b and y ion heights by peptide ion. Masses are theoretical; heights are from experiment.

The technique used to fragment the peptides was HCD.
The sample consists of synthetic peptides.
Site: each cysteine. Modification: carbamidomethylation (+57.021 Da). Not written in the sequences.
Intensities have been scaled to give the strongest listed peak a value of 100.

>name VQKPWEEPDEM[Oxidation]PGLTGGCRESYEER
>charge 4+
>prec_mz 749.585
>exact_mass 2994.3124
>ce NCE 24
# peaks
- mz:228.1343; i:12; id:b2
- mz:449.2269; i:3; id:b7++
- mz:537.5791; i:24; id:y14+++
- mz:586.5909; i:3; id:y15+++
- mz:619.7880; i:6; id:b10++
- mz:621.7620; i:3; id:y10++
- mz:672.2859; i:9; id:y11++
- mz:693.3057; i:12; id:b11++
- mz:700.2983; i:18; id:y18+++
- mz:728.8279; i:6; id:y12++
- mz:741.8321; i:3; id:b12++
- mz:757.3386; i:9; id:y13++
- mz:768.4039; i:3; id:b6
- mz:805.8650; i:100; id:y14++
- mz:879.3827; i:6; id:y15++
- mz:880.7041; i:6; id:y22+++
- mz:897.4465; i:12; id:b7
- mz:923.4024; i:6; id:y23+++
- mz:1049.9438; i:6; id:y18++
- mz:1109.5262; i:3; id:b9
- mz:1385.6042; i:3; id:b11
$$$$

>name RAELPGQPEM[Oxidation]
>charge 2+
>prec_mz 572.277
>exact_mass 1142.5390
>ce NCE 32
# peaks
- mz:166.0532; i:43; id:y1
- mz:295.0958; i:6; id:y2
- mz:357.1881; i:9; id:b3
- mz:376.7061; i:2; id:b7++
- mz:392.1486; i:74; id:y3
- mz:425.2325; i:3; id:b8++
- mz:470.2722; i:26; id:b4
- mz:624.3464; i:10; id:b6
- mz:674.2814; i:8; id:y6
- mz:752.4050; i:100; id:b7
- mz:978.5003; i:18; id:b9
$$$$

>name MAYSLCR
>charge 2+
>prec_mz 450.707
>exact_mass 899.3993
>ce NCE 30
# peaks
- mz:175.1190; i:8; id:y1
- mz:203.0849; i:25; id:b2
- mz:335.1496; i:5; id:y2
- mz:349.6682; i:2; id:y5++
- mz:366.1482; i:3; id:b3
- mz:448.2337; i:13; id:y3
- mz:535.2657; i:55; id:y4
- mz:698.3290; i:100; id:y5
- mz:769.3661; i:64; id:y6
$$$$

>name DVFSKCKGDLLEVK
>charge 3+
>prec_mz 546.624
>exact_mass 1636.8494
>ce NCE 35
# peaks
- mz:147.1128; i:51; id:y1
- mz:215.1026; i:46; id:b2
- mz:246.1812; i:63; id:y2
- mz:362.1711; i:6; id:b3
- mz:375.2238; i:11; id:y3
- mz:488.3079; i:11; id:y4
- mz:519.2397; i:6; id:b9++
- mz:531.2866; i:17; id:y9++
- mz:595.3341; i:29; id:y10++
- mz:601.3920; i:14; id:y5
- mz:638.8501; i:57; id:y11++
- mz:712.3843; i:100; id:y12++
- mz:716.4189; i:6; id:y6
- mz:773.4404; i:26; id:y7
- mz:901.5353; i:14; id:y8
- mz:1061.5659; i:14; id:y9
$$$$

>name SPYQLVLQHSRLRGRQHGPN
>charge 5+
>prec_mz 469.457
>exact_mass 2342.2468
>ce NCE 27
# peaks
- mz:133.0608; i:5; id:y1
- mz:185.0921; i:6; id:b2
- mz:230.1135; i:2; id:y2
- mz:287.1350; i:1; id:y3
- mz:348.1554; i:4; id:b3
- mz:461.2417; i:1; id:y8++
- mz:472.2556; i:4; id:y12+++
- mz:476.2140; i:17; id:b4
- mz:514.9418; i:16; id:y13+++
- mz:552.6365; i:100; id:y14+++
- mz:585.6593; i:41; id:y15+++
- mz:589.2980; i:15; id:b5
- mz:623.3540; i:24; id:y16+++
- mz:655.3542; i:1; id:b11++
- mz:666.0402; i:10; id:y17+++
- mz:688.3665; i:2; id:b6
- mz:720.3946; i:3; id:y18+++
$$$$

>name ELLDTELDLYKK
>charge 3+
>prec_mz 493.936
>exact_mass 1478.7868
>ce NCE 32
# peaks
- mz:147.1128; i:30; id:y1
- mz:243.1339; i:21; id:b2
- mz:275.2078; i:36; id:y2
- mz:276.1812; i:6; id:y4++
- mz:333.6947; i:5; id:y5++
- mz:390.2367; i:10; id:y6++
- mz:438.2711; i:34; id:y3
- mz:454.7580; i:15; id:y7++
- mz:471.2449; i:4; id:b4
- mz:505.2819; i:80; id:y8++
- mz:551.3552; i:39; id:y4
- mz:562.7953; i:100; id:y9++
- mz:572.2926; i:6; id:b5
- mz:619.3373; i:32; id:y10++
- mz:666.3821; i:58; id:y5
- mz:675.8794; i:1; id:y11++
- mz:779.4662; i:68; id:y6
- mz:908.5088; i:37; id:y7
- mz:1009.5565; i:20; id:y8
- mz:1124.5834; i:15; id:y9
$$$$

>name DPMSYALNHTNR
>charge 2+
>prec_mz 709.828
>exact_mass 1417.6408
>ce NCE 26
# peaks
- mz:175.1190; i:7; id:y1
- mz:213.0870; i:11; id:b2
- mz:344.1275; i:12; id:b3
- mz:431.1595; i:16; id:b4
- mz:527.2685; i:12; id:y4
- mz:538.2676; i:11; id:y9++
- mz:603.7878; i:12; id:y10++
- mz:641.3114; i:24; id:y5
- mz:652.3142; i:100; id:y11++
- mz:665.2599; i:17; id:b6
- mz:754.3954; i:25; id:y6
- mz:778.3440; i:7; id:b7
- mz:825.4326; i:32; id:y7
- mz:988.4959; i:33; id:y8
- mz:1075.5280; i:33; id:y9
- mz:1206.5684; i:9; id:y10
$$$$

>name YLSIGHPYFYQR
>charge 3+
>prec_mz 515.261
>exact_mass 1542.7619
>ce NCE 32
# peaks
- mz:175.1190; i:6; id:y1
- mz:277.1547; i:14; id:b2
- mz:303.1775; i:2; id:y2
- mz:364.1867; i:2; id:b3
- mz:437.2163; i:8; id:y6++
- mz:466.2408; i:5; id:y3
- mz:505.7458; i:9; id:y7++
- mz:534.2565; i:12; id:y8++
- mz:590.7985; i:5; id:y9++
- mz:613.3093; i:9; id:y4
- mz:634.3146; i:49; id:y10++
- mz:690.8566; i:12; id:y11++
- mz:776.3726; i:9; id:y5
- mz:873.4254; i:100; id:y6
- mz:1010.4843; i:2; id:y7
- mz:1067.5057; i:8; id:y8
$$$$

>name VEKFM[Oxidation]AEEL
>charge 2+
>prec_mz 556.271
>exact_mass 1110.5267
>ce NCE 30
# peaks
- mz:132.1019; i:100; id:y1
- mz:229.1183; i:68; id:b2
- mz:261.1445; i:28; id:y2
- mz:357.2133; i:11; id:b3
- mz:361.6807; i:9; id:b6++
- mz:390.1871; i:5; id:y3
- mz:426.2020; i:32; id:b7++
- mz:461.2242; i:6; id:y4
- mz:490.7233; i:26; id:b8++
- mz:504.2816; i:14; id:b4
- mz:651.3171; i:28; id:b5
- mz:722.3542; i:34; id:b6
- mz:755.3280; i:6; id:y6
- mz:851.3968; i:60; id:b7
- mz:883.4230; i:60; id:y7
- mz:980.4393; i:51; id:b8
- mz:1012.4656; i:29; id:y8
$$$$